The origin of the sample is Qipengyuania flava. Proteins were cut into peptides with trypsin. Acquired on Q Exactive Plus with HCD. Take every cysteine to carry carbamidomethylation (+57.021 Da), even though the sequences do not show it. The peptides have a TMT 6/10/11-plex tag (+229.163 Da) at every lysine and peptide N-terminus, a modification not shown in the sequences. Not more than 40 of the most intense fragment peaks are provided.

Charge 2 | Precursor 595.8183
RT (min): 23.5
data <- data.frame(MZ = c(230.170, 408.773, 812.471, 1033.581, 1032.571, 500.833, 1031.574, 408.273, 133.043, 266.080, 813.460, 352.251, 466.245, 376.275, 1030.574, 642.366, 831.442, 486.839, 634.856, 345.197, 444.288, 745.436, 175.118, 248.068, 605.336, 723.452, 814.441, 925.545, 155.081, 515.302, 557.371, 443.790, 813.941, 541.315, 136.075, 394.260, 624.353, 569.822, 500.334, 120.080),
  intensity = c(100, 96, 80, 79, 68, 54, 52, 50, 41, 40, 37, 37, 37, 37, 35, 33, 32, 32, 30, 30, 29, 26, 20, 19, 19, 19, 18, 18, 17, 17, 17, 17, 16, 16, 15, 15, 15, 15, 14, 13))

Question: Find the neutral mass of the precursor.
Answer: Multiplying (m/z − 1.00728) by 2 gives a neutral mass of 1189.622 Da.

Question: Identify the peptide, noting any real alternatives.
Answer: DPVTLGLCS 99%

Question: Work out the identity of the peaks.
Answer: 133.043 is C(cam) immonium, 230.170 is whole tag, 248.068 is y2-H2O, 266.080 is y2, 345.197 is b1, 541.315 is b3, 624.353 is b4-H2O, 642.366 is b4, 812.471 is b6

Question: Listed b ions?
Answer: b1, b3, b4 and b6.

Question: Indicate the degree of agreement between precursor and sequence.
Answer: Using the theoretical m/z of 595.8181, one obtains an error of +0.4 ppm.